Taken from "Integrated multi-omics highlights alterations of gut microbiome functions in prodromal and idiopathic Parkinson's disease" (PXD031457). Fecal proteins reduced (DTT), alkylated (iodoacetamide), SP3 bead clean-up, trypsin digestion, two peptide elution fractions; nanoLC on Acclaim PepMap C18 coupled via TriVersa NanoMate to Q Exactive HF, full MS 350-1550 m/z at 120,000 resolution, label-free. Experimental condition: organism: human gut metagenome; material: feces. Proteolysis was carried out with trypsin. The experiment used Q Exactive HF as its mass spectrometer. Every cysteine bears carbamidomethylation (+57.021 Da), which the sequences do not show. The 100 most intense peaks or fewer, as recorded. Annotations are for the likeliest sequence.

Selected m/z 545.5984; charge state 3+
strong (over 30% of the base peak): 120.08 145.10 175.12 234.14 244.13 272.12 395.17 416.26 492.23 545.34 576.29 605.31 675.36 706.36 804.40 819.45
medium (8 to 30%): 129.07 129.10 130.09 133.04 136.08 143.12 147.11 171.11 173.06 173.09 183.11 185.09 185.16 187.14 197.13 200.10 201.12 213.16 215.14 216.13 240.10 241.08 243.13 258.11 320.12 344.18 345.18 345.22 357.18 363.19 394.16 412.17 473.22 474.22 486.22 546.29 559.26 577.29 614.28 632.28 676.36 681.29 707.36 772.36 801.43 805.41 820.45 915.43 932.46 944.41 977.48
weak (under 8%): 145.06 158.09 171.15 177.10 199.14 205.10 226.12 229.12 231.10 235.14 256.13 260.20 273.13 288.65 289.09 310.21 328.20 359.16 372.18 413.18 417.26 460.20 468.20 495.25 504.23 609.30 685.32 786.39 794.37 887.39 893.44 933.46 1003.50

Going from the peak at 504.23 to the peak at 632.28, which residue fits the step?
Spacing 128.05 -> glutamine (Q), residue mass 128.06.

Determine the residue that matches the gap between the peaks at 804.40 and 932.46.
A difference of 128.06 is observed; it matches glutamine (Q), residue mass 128.06.

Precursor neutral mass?
From (m/z − 1.00728) × 3 we get 1633.773 Da.

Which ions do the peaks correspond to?
y5 at 576.29; y7 at 804.40; y6 at 675.36; a2 at 145.10; y4 at 416.26; y1 at 175.12; b2 at 173.09; y3 at 345.22; y7 iso1 at 805.41; y5 iso1 at 577.29; y8 at 932.46; y6 iso1 at 676.36; C(cam) immonium at 133.04; b5-H2O at 486.22; b6 at 632.28; b4-H2O at 357.18; b6-H2O at 614.28; y8-NH3 at 915.43; y5-NH3 at 559.26; y1-NH3 at 158.09; y9 at 1003.50; y5++ at 288.65; CAG internal at 289.09; TEQ internal at 359.16; b5 at 504.23; y7-H2O at 786.39; y8 iso1 at 933.46; y3-NH3 at 328.20; TTEQ internal at 460.20; b3-H2O at 256.13; y4 iso1 at 417.26; b7-H2O at 685.32

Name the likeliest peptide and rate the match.
TATTEQAQEVCAGIR
Confidence: high, 99%

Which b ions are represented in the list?
b2, b5 and b6.

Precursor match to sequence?
The theoretical value, m/z 545.5983, yields a relative error of +0.2 ppm.